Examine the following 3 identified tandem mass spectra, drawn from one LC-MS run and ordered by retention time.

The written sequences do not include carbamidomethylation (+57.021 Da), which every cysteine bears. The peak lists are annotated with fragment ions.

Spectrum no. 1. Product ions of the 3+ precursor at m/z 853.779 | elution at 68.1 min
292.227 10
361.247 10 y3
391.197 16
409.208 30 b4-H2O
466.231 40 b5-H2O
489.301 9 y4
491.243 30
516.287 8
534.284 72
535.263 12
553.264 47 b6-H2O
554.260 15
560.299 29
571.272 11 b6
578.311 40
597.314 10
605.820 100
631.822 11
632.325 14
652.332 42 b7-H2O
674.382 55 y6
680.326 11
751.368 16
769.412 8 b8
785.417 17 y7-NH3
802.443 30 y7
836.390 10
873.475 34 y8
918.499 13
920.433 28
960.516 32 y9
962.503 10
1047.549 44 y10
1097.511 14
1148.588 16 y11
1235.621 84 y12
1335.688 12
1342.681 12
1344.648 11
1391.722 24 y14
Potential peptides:
1. (pyro)-QLTTGSVVQGTLGVSTSSAQGQQTLK (90%)

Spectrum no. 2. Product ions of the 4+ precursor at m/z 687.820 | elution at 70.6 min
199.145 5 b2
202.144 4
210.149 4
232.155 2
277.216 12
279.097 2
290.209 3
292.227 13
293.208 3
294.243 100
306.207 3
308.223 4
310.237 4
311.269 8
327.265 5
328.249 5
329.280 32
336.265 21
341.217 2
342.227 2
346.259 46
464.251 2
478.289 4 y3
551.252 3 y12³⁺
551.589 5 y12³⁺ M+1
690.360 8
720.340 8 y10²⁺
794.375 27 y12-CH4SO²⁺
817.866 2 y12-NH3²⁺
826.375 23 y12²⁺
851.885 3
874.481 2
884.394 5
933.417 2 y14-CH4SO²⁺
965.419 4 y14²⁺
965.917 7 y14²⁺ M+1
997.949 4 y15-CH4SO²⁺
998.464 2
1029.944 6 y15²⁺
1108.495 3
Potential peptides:
1. VVSTFGVEYDPDTM(ox)QFHWDRFR (90%)

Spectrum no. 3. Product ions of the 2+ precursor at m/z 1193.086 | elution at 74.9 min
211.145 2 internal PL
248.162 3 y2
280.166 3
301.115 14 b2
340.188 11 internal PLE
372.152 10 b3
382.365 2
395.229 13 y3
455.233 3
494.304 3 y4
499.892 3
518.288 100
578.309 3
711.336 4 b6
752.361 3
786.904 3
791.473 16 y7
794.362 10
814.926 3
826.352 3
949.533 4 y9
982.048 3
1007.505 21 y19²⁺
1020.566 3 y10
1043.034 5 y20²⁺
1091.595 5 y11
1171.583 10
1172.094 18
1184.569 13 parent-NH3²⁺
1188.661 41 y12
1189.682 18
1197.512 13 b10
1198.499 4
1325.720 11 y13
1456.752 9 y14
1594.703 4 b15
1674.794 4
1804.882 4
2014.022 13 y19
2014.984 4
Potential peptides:
1. (carb)-EQAPLEMSMHPAASAPLSVFTK (99%)

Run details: Biological source: Homo sapiens. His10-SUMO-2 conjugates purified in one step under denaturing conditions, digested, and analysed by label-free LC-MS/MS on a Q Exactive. Sample conditions: strain: U2OS; treatment: untreated; time: 0 h; extract: His10-SUMO-2 conjugate purification (denaturing). For digestion, trypsin was used. Peptide fragmentation: HCD.